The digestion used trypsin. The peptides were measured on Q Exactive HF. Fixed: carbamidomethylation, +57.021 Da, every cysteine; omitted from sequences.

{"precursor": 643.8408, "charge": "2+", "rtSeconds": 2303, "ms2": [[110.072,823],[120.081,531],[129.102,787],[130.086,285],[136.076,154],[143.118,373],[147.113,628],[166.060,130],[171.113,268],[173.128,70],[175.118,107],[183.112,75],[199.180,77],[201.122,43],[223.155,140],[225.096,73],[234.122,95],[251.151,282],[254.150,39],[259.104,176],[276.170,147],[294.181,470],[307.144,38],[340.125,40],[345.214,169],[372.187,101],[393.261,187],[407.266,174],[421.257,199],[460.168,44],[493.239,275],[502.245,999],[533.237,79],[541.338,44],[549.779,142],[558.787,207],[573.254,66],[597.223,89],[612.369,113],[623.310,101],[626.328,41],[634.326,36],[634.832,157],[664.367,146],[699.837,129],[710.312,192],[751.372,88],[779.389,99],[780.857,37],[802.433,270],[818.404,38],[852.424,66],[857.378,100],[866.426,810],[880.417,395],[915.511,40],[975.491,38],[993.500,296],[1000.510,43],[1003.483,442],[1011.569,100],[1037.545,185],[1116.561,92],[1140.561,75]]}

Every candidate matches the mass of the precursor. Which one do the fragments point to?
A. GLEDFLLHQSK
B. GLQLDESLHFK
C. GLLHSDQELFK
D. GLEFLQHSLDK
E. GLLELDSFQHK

C fits best. Count of matched b and y ions: 5 for A, 7 for B, 17 for C, 5 for D and 7 for E.

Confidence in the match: 99%
Annotation: 110.072 imm H | 120.081 imm F | 129.102 y1-H2O | 130.086 y1-NH3 | 143.118 a2 | 147.113 y1 | 171.113 b2 | 223.155 internal-LH-CO | 225.096 internal-HS | 251.151 internal-LH | 276.170 y2-H2O | 294.181 y2 | 340.125 internal-HSD | 393.261 a4 | 407.266 y3 | 421.257 b4 | 460.168 internal-SDQE | 493.239 y8-H2O++ | 502.245 y8++ | 549.779 y9-H2O++ | 558.787 y9++ | 623.310 b6 | 634.832 prec-H2O++ | 664.367 y5 | 751.372 b7 | 779.389 y6 | 852.424 a8 | 866.426 y7 | 880.417 b8 | 975.491 b9-H2O | 993.500 b9 | 1003.483 y8 | 1116.561 y9 | 1140.561 b10